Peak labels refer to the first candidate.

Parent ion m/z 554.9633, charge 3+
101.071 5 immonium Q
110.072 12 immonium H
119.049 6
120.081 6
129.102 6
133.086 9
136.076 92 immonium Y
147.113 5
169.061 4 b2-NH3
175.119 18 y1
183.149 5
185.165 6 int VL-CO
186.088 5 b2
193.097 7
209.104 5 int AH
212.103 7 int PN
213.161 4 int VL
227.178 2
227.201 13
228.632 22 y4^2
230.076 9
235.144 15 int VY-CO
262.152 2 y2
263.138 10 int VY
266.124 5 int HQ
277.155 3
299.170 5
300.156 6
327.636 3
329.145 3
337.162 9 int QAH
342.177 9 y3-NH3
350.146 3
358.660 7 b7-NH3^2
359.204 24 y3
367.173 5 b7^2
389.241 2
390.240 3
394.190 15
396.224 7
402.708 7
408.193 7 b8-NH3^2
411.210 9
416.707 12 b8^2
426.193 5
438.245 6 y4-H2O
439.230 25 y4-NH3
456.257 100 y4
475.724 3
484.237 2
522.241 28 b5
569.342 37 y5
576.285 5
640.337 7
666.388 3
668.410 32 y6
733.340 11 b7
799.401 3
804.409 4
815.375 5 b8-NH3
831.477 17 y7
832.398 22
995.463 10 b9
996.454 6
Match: GQAHQPNVYVLPPSR
Reliability: confident, 99%
Modifications: none; Theoretical neutral mass: 1661.8638 Da; Error: +2.6 ppm; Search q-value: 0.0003; Precursor neutral mass: 1661.868 Da; Residues whose order the peaks leave open: G1-Q2, A3-Q5, P6-N7

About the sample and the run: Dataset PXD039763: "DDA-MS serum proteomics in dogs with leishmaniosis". The sample originates from Canis lupus familiaris. Sample details: material: serum; extract: SCX elution 100 mM NH4HCO3. Protease used: trypsin. The experiment used Q Exactive as its mass spectrometer.